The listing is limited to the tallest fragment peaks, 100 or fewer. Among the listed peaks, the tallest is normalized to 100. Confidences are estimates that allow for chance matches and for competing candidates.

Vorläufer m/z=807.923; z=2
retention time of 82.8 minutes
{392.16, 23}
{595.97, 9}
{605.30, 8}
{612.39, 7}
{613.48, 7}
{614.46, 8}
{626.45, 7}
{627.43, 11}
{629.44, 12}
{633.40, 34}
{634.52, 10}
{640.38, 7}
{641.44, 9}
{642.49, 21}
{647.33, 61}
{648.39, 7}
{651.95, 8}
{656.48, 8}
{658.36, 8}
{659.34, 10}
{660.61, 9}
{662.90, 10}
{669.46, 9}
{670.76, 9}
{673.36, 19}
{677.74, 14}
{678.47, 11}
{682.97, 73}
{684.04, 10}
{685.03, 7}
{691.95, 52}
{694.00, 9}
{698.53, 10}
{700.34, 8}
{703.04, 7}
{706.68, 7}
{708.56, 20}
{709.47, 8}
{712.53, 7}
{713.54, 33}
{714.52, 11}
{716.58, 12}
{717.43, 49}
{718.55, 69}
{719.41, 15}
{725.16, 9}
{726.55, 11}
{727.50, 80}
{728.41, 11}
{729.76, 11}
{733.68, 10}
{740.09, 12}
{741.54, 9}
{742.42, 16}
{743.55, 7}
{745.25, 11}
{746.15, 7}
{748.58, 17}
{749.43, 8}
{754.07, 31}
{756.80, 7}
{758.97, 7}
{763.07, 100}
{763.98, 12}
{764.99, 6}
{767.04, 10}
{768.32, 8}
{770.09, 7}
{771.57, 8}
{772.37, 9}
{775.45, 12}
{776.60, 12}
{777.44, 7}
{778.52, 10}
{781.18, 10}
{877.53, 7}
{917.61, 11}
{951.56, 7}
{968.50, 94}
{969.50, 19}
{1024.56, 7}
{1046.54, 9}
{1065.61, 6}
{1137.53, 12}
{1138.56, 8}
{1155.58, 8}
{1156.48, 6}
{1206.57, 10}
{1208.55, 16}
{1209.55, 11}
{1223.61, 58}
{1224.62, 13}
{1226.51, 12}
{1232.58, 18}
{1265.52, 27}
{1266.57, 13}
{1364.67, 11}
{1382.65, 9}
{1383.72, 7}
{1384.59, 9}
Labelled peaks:
392.16 → y3
612.39 → b12 2+
647.33 → y6
648.39 → y6 13C
673.36 → y12 2+
717.43 → b14 2+
917.61 → y8
951.56 → b9-NH3
968.50 → b9
969.50 → b9 13C
1046.54 → y9
1065.61 → b10
1206.57 → b12-NH3
1223.61 → b12
1224.62 → b12 13C
1232.58 → y11
Putative peptide: GVIIGEENRPGTPIY
Probability: 0.99
Modified residues: none
Molecular formula: C72H115N19O23
Monoisotopic mass: 1613.8413 Da
Backbone bonds with an ion: 8 of 14
Peptide ends: one end was not made by the enzyme

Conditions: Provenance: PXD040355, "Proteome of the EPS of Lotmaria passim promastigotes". The study characterises the protein composition of extracellular polymeric substances (EPS) with extracellular vesicles secreted by promastigotes of the honeybee trypanosomatid parasite Lotmaria passim. EPS from late-log cultures was collected by ultracentrifugation and profiled by LC-MS/MS, and the protein list was compared with published vesicle proteomes of other trypanosomatids. Late-log promastigotes were incubated 16 h in serum-free BHT. The supernatant was filtered and ultracentrifuged at 100,000 x g. The pellet was concentrated by short SDS-PAGE, in-gel trypsin digested, desalted on C18, and analysed by reversed-phase LC-MS/MS on an LTQ Orbitrap Velos. Conditions of this sample: organism: Lotmaria passim; material: extracellular polymeric substances with extracellular vesicles from promastigotes; time: late-log phase; extract: 100,000 x g ultracentrifugation pellet, in-gel trypsin digest. Proteins were subjected to digestion with trypsin. Precursors were fragmented using CID; instrument: LTQ Orbitrap Velos. Fragment masses are of low resolution, good to about 0.5 m/z.